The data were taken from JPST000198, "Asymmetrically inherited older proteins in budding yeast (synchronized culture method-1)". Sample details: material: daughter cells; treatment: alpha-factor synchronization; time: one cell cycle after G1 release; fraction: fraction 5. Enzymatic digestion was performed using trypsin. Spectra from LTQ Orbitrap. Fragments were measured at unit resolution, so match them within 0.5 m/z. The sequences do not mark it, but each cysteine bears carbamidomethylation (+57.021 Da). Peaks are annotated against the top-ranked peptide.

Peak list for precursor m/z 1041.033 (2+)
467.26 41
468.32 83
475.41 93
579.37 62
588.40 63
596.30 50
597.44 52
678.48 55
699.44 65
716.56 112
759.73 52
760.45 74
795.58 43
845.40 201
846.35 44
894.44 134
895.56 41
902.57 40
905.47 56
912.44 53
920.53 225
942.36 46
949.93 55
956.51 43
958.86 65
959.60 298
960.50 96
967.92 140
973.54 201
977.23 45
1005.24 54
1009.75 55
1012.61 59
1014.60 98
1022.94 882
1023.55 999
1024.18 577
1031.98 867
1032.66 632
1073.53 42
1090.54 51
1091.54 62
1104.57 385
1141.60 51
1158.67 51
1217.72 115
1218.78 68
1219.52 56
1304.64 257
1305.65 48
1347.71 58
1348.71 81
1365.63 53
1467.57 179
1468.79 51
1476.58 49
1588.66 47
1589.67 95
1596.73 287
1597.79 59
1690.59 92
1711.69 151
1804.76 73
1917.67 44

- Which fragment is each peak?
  {"467.26": "b4-H2O", "468.32": "b4-NH3", "475.41": "y4", "588.40": "y5", "596.30": "b5-H2O", "597.44": "b5-NH3", "699.44": "y6-NH3", "716.56": "y6", "760.45": "b6-NH3", "845.40": "y7", "920.53": "y15^2", "956.51": "y8-NH3", "967.92": "b16^2 or y16-H2O^2", "973.54": "y8", "1031.98": "p-H2O^2", "1090.54": "b9-H2O", "1091.54": "b9-NH3", "1104.57": "y9", "1217.72": "y10", "1218.78": "y10+i", "1219.52": "b10-NH3", "1304.64": "y11", "1305.65": "y11+i", "1347.71": "b11-H2O", "1348.71": "b11-NH3", "1365.63": "b11", "1467.57": "y12", "1476.58": "b12-NH3", "1588.66": "b13-H2O", "1589.67": "b13-NH3", "1596.73": "y13", "1597.79": "y13+i", "1690.59": "b14-NH3", "1711.69": "y14", "1804.76": "b15-NH3"}

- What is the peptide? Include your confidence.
  QLKDEYSLMQEQLTNLK [firm]

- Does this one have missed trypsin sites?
  After K3; 1 in total.

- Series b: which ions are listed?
  b11.

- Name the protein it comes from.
  Regulatory protein SWI6 (SWI6, P09959), residues 611 to 627.